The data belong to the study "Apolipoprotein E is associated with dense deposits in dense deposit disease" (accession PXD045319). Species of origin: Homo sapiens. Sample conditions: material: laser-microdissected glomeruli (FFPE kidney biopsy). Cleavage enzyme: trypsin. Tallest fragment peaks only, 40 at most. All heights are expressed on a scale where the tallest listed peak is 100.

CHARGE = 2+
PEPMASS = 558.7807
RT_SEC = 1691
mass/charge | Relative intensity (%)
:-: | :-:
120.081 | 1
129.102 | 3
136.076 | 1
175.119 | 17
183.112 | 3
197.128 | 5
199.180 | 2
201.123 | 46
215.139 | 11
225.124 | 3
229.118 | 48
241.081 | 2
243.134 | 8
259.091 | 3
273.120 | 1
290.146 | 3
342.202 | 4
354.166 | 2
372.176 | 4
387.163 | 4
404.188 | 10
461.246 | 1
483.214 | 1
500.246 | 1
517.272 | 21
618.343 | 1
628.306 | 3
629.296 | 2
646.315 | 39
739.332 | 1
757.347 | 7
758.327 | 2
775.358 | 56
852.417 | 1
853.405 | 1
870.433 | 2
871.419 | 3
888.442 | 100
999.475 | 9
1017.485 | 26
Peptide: VELQ(+0.98)ELNDR [confident, 99%]
Backbone bonds with an ion: 8 of 8; Measured neutral mass: 1115.547 Da; Order not shown by the fragments: none
Peak identities: y1 = 175.119; y2 = 290.146; y3 = 404.188; y4 = 517.272; y5 = 646.315; y6 = 775.358; y7 = 888.442; y8 = 1017.485; b2 = 229.118; b3 = 342.202; y2-NH3 = 273.120; y3-NH3 = 387.163; y4-NH3 = 500.246; y5-H2O = 628.306; y6-H2O = 757.347; y6-NH3 = 758.327; y7-H2O = 870.433; y7-NH3 = 871.419; y8-H2O = 999.475; a2 = 201.123; internal EL-CO = 215.139; internal EL-H2O = 225.124; internal Q(+0.98)E-H2O = 241.081; internal EL = 243.134; internal Q(+0.98)E = 259.091; internal ELQ(+0.98)-H2O = 354.166; internal ELQ(+0.98) = 372.176